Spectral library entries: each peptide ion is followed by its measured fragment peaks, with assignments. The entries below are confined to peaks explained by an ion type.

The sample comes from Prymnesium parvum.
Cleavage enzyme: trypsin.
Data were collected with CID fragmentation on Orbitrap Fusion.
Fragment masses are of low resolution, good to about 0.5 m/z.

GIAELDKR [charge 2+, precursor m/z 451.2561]
<pre>
143.13	16.69 <a2>
157.12	3.59 <y1-H2O>
171.14	11.45 <b2>
175.16	13.55 <y1>
242.19	6.30 <b3>
303.25	100.00 <y2>
366.21	47.88 <y6++>
371.21	8.39 <b4>
418.35	9.46 <y3>
419.25	2.83 <y3 13C>
442.32	40.45 <precursor-H2O++>
484.30	3.87 <b5>
531.34	19.79 <y4>
571.34	4.98 <a6>
581.30	4.79 <b6-H2O>
599.26	41.89 <b6>
660.41	16.99 <y5>
731.46	41.99 <y6>
</pre>
Probability: 0.99

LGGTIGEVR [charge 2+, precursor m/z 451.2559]
<pre>
171.14	13.93 <b2>
175.10	12.96 <y1>
228.11	7.85 <b3>
274.22	25.20 <y2>
311.21	15.43 <b4-H2O>
329.21	28.83 <b4>
357.24	3.58 <y7-H2O++>
366.22	4.39 <y7++>
403.25	8.82 <y3>
414.29	11.11 <a5>
424.32	31.38 <b5-H2O>
442.75	48.20 <precursor-H2O++>
460.23	100.00 <y4>
461.24	25.12 <y4 13C>
481.32	2.80 <b6-H2O>
573.39	48.02 <y5>
574.35	14.04 <y5 13C>
610.32	8.08 <b7-H2O>
611.41	2.04 <b7-H2O 13C>
628.36	6.02 <b7>
674.41	6.61 <y6>
709.55	2.55 <b8-H2O>
727.32	2.95 <b8>
731.45	29.34 <y7>
732.42	14.49 <y7 13C>
788.47	17.64 <y8>
</pre>
Probability: 0.99

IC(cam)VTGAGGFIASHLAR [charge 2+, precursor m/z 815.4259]
<pre>
274.16	22.19 <b2>
359.27	25.00 <y3>
373.21	28.87 <b3>
496.24	29.76 <y4>
583.32	57.53 <y5>
654.41	73.86 <y6>
806.41	100.00 <precursor-H2O++>
845.37	24.09 <b9-H2O>
971.63	29.16 <y9>
1028.62	95.12 <y10>
1029.66	33.31 <y10 13C>
1099.56	41.21 <y11>
1106.56	25.79 <a12>
1257.72	78.83 <y13>
1258.55	27.83 <y13 13C>
</pre>
Probability: 0.99